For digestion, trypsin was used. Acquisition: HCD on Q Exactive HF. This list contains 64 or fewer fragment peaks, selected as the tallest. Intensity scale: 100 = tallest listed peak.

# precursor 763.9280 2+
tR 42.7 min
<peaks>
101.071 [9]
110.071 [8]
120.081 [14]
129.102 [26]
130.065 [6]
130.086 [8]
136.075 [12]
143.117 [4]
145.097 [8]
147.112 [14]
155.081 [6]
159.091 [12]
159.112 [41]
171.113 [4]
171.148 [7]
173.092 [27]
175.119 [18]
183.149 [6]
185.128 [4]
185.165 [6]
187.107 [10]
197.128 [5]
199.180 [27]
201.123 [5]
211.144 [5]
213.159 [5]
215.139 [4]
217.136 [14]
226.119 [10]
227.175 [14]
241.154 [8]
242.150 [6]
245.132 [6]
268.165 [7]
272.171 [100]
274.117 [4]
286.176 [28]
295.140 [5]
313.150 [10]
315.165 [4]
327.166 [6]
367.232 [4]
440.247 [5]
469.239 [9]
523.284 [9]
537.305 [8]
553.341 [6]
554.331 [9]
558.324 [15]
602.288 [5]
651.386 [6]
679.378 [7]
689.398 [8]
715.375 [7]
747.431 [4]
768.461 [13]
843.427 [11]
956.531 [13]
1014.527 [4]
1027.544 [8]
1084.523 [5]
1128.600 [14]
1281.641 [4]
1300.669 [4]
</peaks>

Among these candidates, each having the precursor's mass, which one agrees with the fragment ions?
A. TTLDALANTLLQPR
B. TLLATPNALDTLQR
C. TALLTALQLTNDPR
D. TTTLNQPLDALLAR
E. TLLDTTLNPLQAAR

Which one? C, TALLTALQLTNDPR.

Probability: 99%
Matched peaks: 175.12: y1 | 272.17: y2 | 602.29: y5 | 715.38: y6 | 843.43: y7 | 1027.54: y9 | 1128.60: y10 | 173.09: b2 | 286.18: b3 | 155.08: b2-H2O | 268.17: b3-H2O | 145.10: a2 | 101.07: Q immonium